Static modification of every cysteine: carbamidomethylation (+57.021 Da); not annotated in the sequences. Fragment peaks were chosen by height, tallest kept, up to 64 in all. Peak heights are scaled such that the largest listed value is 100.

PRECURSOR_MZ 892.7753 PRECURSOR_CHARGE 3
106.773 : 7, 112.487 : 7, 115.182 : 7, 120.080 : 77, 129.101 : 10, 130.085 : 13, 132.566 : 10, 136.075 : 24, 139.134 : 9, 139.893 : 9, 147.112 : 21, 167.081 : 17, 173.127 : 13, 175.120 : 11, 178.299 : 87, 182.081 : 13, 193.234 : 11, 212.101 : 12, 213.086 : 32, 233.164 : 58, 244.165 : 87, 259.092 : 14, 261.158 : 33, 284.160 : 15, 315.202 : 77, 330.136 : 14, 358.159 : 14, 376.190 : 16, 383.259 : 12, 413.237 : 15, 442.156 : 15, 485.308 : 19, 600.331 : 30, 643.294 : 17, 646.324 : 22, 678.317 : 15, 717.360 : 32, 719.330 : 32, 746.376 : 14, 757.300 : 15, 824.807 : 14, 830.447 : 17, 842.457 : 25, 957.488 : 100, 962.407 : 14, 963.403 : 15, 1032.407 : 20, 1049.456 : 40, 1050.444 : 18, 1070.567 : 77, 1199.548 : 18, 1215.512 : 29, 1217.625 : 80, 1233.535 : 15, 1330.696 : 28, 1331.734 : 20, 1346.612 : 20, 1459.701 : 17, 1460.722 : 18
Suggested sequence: IFEEAEENSPSIIFIDEIDAVAPK
How sure: 0.99
Chemical formula: C121H186N26O42; Theoretical neutral mass: 2675.3218 Da; Error: -6.6 ppm; Explained intensity: 61%; Bonds covered: 15 of 23; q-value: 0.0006; Neutral mass: 2675.304 Da; Order not fixed by the main ion series: I1-F2, E3-E6, E7-N8, P10-S11, E17-I18, A20-V21
Identified fragments:
y1: 147.11
y2: 244.17
y3: 315.20
y5: 485.31
y6: 600.33
y8: 842.46
y9: 957.49
y10: 1070.57
y11: 1217.63
b2: 261.16
b6: 719.33
b8: 962.41
b9: 1049.46
b11: 1233.54
b12: 1346.61
b13: 1459.70
y1-H2O: 129.10
y1-NH3: 130.09
b9-NH3: 1032.41
b11-H2O: 1215.51
a2: 233.16
internal-EE: 259.09
internal-IDE: 358.16
F immonium: 120.08
b8 iso1: 963.40

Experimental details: Organism: Methanococcus maripaludis. Recorded for this sample: material: Strep-Tactin affinity-purified protein complexes. Proteolytic enzyme: trypsin. The mass spectrometer used for acquisition was Orbitrap Fusion Lumos.